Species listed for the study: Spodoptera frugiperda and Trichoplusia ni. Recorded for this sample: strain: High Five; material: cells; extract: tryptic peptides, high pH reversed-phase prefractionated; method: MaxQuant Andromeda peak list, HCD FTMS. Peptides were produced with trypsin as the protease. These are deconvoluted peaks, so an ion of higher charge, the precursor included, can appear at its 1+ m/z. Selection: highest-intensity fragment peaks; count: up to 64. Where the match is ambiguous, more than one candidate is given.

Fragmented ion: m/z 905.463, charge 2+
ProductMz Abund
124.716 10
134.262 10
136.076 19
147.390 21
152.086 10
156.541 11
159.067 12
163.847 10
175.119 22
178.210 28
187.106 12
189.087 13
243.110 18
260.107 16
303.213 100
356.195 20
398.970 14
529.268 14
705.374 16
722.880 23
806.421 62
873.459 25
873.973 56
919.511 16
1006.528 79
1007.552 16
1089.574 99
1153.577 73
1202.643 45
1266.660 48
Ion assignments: 175.119 = y1 +R | 303.213 = y2 +K | 705.374 = y6 | 806.421 = y7 +T | 919.511 = y8 +L | 1006.528 = y9 +S | 1153.577 = y10 +M(ox) | 1266.660 = y11 +I | 189.087 = b2 +ST | 1089.574 = y10-CH4SO | 243.110 = internal GGQ | 356.195 = internal IGGQ
First choice: STIGGQIM(ox)SLTGMVDKR
Conf.: firm
Formula: C74H132N22O26S2
Calculated monoisotopic mass: 1808.9125 Da
Share of listed intensity explained: 62%
Bonds covered: 9 of 16